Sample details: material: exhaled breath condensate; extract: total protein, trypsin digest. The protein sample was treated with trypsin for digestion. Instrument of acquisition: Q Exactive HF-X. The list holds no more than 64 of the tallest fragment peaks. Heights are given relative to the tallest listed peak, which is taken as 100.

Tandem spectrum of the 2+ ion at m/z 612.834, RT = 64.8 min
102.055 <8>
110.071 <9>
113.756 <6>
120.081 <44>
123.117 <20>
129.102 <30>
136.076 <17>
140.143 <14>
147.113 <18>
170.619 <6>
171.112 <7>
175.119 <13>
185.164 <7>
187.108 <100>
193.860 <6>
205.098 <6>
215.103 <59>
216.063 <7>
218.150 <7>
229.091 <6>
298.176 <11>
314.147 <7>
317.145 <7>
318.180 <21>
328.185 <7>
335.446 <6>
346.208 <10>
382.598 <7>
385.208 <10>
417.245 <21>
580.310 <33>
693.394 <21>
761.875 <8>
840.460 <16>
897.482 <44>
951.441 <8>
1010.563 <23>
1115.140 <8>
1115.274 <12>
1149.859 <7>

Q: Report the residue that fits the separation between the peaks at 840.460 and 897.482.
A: The peaks are 57.022 apart, matching glycine (G) with residue mass 57.021.

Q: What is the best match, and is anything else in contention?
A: DVLGFLYAQAK
Probability correct: 0.99

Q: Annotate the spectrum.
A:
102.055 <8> [n/a]
110.071 <9> [n/a]
113.756 <6> [n/a]
120.081 <44> [imm(F)]
123.117 <20> [n/a]
129.102 <30> [y1-18]
136.076 <17> [imm(Y)]
140.143 <14> [n/a]
147.113 <18> [y1]
170.619 <6> [n/a]
171.112 <7> [int(LG)]
175.119 <13> [n/a]
185.164 <7> [n/a]
187.108 <100> [a2]
193.860 <6> [n/a]
205.098 <6> [int(GF)]
215.103 <59> [b2]
216.063 <7> [n/a]
218.150 <7> [y2]
229.091 <6> [n/a]
298.176 <11> [n/a]
314.147 <7> [n/a]
317.145 <7> [n/a]
318.180 <21> [int(LGF)]
328.185 <7> [b3]
335.446 <6> [n/a]
346.208 <10> [y3]
382.598 <7> [n/a]
385.208 <10> [b4]
417.245 <21> [y4]
580.310 <33> [y5]
693.394 <21> [y6]
761.875 <8> [n/a]
840.460 <16> [y7]
897.482 <44> [y8]
951.441 <8> [n/a]
1010.563 <23> [y9]
1115.140 <8> [n/a]
1115.274 <12> [n/a]
1149.859 <7> [n/a]